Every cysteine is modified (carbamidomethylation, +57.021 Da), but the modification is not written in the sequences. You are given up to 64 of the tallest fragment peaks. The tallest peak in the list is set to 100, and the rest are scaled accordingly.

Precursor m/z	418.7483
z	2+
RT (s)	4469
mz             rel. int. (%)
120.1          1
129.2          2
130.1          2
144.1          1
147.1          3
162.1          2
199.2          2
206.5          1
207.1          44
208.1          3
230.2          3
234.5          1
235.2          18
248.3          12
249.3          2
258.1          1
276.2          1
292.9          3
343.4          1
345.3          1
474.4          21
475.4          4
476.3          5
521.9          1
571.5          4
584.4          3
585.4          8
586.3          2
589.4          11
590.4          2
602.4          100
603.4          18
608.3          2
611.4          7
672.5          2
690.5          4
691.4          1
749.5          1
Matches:
#1 SFQILTK [near certain]
Molecular formula: C39H65N9O11
Calculated mass: 835.4804 Da
Precursor error: +2.0 ppm
Matched intensity: 89%
Bonds covered: 5 of 6
Protein: Lysine--tRNA ligase (lysS, A0A150WCT3)
Position in protein: 132-138
Organism: Bdellovibrio bacteriovorus
Interpreted peaks:
  129.2 y1-H2O
  147.1 y1
  207.1 a2
  230.2 y2-H2O
  235.2 b2
  248.3 y2
  292.9 y5-H2O^2
  474.4 y4
  475.4 y4 13C
  476.3 b4
  571.5 b5-H2O
  584.4 y5-H2O
  585.4 y5-NH3
  586.3 y5-NH3 13C
  589.4 b5
  590.4 b5 13C
  602.4 y5
  603.4 y5 13C
  690.5 b6
  691.4 b6 13C

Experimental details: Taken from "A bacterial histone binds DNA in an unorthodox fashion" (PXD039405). Conditions of this sample: organism: Bdellovibrio bacteriovorus; material: cells; extract: sucrose gradient top fraction (soluble cytosolic proteins); method: LTQ Orbitrap Velos, CID, 120 min stepped gradient. Digestion: trypsin. Fragmentation method: CID. MS2 resolution: low (0.5 m/z tolerance).